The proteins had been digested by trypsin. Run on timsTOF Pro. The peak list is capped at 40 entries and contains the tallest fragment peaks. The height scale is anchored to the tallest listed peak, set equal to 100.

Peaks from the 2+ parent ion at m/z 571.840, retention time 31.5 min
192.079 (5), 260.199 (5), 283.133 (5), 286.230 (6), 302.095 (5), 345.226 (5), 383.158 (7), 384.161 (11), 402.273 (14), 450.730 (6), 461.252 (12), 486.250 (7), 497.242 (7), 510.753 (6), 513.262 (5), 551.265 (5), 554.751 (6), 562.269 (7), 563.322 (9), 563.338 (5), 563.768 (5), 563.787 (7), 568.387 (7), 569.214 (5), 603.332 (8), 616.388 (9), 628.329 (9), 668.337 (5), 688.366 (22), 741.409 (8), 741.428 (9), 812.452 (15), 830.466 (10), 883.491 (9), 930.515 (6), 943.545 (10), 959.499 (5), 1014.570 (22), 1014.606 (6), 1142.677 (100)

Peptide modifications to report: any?
None to report.

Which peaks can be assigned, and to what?
260.199 (y2); 402.273 (y4); 830.466 (y8); 943.545 (y9); 1014.570 (y10); 628.329 (b6); 741.409 (b7); 812.452 (b8); 883.491 (b9); 563.322 (p-NH3^2+); 1142.677 (p)

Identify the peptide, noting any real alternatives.
KAIEDAIAALK [secure]

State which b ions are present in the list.
b6, b7, b8 and b9.